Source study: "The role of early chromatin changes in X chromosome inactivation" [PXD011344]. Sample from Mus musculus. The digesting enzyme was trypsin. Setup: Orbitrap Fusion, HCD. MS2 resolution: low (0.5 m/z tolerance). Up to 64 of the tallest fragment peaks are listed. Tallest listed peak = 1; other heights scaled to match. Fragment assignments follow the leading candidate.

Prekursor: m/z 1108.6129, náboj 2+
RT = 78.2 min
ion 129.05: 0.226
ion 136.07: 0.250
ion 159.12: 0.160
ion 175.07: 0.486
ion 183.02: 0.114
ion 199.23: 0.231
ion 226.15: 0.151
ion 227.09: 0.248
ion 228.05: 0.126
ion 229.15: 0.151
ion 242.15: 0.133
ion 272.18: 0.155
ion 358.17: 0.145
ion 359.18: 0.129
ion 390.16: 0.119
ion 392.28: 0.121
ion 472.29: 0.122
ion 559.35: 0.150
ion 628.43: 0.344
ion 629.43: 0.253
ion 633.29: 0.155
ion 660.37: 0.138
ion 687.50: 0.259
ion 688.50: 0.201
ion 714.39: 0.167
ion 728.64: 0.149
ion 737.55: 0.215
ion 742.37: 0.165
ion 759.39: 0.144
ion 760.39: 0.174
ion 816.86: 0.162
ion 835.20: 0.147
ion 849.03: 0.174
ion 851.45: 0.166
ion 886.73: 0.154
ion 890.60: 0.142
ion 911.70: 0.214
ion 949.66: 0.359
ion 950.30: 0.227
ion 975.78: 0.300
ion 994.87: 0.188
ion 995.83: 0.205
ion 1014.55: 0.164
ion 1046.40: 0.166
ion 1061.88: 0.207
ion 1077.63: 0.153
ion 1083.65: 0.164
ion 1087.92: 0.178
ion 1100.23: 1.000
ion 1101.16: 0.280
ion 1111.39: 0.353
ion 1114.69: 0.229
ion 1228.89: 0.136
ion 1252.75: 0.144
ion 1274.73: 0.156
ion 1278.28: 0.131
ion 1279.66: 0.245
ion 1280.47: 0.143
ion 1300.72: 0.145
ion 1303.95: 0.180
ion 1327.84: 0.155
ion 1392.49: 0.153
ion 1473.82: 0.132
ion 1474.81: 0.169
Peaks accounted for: 175.07 is y1 +R | 559.35 is y5 | 687.50 is y6 +Q | 1114.69 is y10 | 1300.72 is y11 +W | 995.83 is y16^2 | 227.09 is b2 +II | 390.16 is b3 +Y | 199.23 is a2 | 760.39 is a6 | 136.07 is imm. Y | 159.12 is imm. W
Hits:
1. IIYIREQWANLEQLSAIR | secure
Elemental formula: C101H162N28O28
Theoretical neutral mass: 2215.2113 Da
Error: -0.0 ppm
Matched intensity: 21%
Cleavages seen: 7 of 17
Taxon: Mus musculus
Measured neutral mass: 2215.211 Da
Residues whose order the peaks leave open: I4-Q7, A9-E12, L14-I17